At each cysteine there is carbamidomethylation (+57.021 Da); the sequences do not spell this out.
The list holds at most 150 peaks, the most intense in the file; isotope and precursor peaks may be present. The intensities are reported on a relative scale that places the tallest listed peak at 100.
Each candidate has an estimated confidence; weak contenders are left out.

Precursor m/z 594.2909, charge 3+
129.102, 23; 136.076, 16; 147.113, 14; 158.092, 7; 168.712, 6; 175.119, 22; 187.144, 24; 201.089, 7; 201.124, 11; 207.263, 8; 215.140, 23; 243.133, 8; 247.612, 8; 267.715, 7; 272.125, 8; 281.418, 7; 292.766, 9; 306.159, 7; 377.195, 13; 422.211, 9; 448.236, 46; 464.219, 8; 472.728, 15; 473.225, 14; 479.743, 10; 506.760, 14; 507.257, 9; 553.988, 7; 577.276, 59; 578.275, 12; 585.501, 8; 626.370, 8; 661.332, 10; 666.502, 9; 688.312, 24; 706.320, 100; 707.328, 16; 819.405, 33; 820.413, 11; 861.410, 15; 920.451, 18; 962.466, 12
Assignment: QGKFEAAETLEEAAMR (high)
Modifications: none | Calculated monoisotopic mass: 1779.8461 Da | Share of listed intensity explained: 72% | Cleavages seen: 9 of 15 | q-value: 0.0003 | From protein: Kinesin light chain 1 (KLC1, Q07866) | Residues: 477-492 | Order not shown by the fragments: Q1-A6, A7-E8
Ions assigned: y6 706.32 | y5 577.28 | y4 448.24 | y7 819.41 | internal-TL-CO 187.14 | y6-H2O 688.31 | internal-TL 215.14 | y1 175.12 | y8 920.45 | y6 M+1 707.33 | b8 861.41 | b9-H2O 2+ 472.73 | internal-ETLE 473.23 | y3 377.20 | b9 962.47 | y5 M+1 578.28 | y7 M+1 820.41 | b6 661.33 | internal-EAA 272.13 | internal-LE 243.13 | internal-EA 201.09 | a2 158.09 | y2 306.16

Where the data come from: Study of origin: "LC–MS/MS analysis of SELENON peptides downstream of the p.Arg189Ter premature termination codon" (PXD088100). The specimen is from Homo sapiens. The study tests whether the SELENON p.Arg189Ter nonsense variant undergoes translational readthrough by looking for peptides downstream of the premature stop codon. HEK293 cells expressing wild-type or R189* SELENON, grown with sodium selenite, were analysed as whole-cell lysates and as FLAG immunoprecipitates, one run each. Experimental condition: strain: HEK293; material: cultured cells; genotype: expressing SELENON R189* nonsense variant (FLAG-tagged); treatment: sodium selenite; dose: 1 µM; extract: FLAG immunoprecipitation, gel-separated. The proteins had been digested by trypsin. Instrument: Q Exactive; fragmentation: HCD.